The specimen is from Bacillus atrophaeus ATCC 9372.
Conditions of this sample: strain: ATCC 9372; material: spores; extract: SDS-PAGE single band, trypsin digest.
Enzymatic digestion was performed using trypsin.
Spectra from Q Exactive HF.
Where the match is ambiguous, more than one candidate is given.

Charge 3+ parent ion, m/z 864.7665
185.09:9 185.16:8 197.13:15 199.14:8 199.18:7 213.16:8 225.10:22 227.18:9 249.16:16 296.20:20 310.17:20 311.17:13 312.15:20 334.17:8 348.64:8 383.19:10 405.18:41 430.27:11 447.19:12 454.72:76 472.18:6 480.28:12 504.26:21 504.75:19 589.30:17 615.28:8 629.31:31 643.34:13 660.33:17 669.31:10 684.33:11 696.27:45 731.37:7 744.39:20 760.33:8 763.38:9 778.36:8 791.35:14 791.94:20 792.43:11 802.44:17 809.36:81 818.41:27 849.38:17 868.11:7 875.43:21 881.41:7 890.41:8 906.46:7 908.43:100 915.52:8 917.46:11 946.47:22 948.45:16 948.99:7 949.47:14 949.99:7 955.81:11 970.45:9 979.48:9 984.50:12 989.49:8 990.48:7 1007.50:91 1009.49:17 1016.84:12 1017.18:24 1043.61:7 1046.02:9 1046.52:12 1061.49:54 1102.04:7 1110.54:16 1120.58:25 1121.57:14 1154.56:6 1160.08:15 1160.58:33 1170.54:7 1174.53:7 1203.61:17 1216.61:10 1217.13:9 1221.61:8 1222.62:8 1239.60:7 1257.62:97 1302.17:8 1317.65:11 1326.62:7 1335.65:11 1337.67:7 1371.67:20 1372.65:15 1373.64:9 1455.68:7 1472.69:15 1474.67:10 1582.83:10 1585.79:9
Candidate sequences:
1. HSPDC[Carbamidomethyl]VIVVLTNPVDAMTYAVYK [confident]
Chemical formula: C116H182N28O35S2; Monoisotopic mass: 2591.2764 Da; Error: +0.5 ppm; Bonds covered: 16 of 22; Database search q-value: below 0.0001; Source protein: Malate dehydrogenase (mdh, A0ABM5M028); Protein positions: 114-136; Protein's organism: Bacillus atrophaeus
Marked peaks: 185.09: internal-SP, 185.16: internal-VI-CO, 197.13: internal-PV, 199.14: internal-VV, 213.16: internal-VI, 225.10: b2, 310.17: y2, 311.17: internal-NPV, 312.15: internal-PVD, 334.17: internal-YAV, 348.64: b6++, 405.18: b7++, 454.72: b8++, 480.28: y4, 504.26: b9++, 629.31: y11++, 643.34: y5, 684.33: internal-PDC[Carbamidomethyl]VIV, 696.27: b6, 744.39: y6, 791.35: b7-H2O, 809.36: b7, 875.43: y7, 890.41: b8-H2O, 908.43: b8, 946.47: y8, 989.49: b9-H2O, 1007.50: b9, 1061.49: y9, 1120.58: b10, 1160.58: y10, 1203.61: b11-H2O, 1239.60: y11-H2O, 1257.62: y11, 1317.65: b12-H2O, 1335.65: b12, 1371.67: y12, 1455.68: y13-NH3, 1472.69: y13, 1585.79: y14